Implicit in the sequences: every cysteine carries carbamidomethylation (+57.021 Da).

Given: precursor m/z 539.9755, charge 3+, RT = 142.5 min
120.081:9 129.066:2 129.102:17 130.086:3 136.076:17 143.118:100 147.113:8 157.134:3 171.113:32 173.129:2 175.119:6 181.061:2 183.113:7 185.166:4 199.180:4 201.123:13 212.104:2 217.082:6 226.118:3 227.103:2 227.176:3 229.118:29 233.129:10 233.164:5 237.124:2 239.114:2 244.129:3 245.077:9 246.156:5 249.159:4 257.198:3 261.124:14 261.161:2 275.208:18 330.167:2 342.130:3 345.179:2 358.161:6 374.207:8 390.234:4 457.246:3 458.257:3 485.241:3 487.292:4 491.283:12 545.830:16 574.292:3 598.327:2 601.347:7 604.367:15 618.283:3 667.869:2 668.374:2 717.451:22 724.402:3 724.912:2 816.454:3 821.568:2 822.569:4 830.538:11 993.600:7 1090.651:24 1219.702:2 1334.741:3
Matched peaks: y1 (147.11), y2 (275.21), y3 (390.23), y4 (491.28), y5 (604.37), y6 (717.45), y7 (830.54), y8 (993.60), y9 (1090.65), y9^2+ (545.83), y10 (1219.70), y11^2+ (667.87), y12^2+ (724.40), b2 (171.11), y1-H2O (129.10), y1-NH3 (130.09), y2-H2O (257.20), y10-H2O^2+ (601.35), a2 (143.12), int. IL-CO (199.18), int. LD-CO (201.12), int. TD (217.08), int. EP (227.10), int. IL (227.18), int. LD (229.12), int. PY-CO (233.13), int. DK (244.13), int. DE (245.08), int. PY (261.12), int. LTD (330.17), int. DEP (342.13), int. TDK (345.18), int. LDE (358.16), int. PYI (374.21), int. PYIL (487.29), imm Y (136.08), y11^2+ M+1 (668.37)
Best hit: AVLDEPYILLTDKK (prob. 0.99)
Chemical formula: C75H124N16O23 | Monoisotopic mass: 1616.9025 Da | Error: +1.3 ppm | Share of listed intensity explained: 83% | Bond coverage: 12 of 13 | Specificity: one end was not made by the enzyme | Residues the ladder does not order: A1-V2

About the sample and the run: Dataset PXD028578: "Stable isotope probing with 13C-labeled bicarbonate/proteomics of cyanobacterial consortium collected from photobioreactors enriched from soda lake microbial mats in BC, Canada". Recorded for this sample: organism: cyanobacterial consortium (Candidatus Phormidium alkaliphilum with heterotrophic bacteria); material: cell pellet; treatment: 13C-bicarbonate (2% 13C); setting: stirred photobioreactor, 16:8 h light:dark. The peptides come from proteins digested with trypsin. For these measurements the instrument was Q Exactive and fragmentation was done by HCD.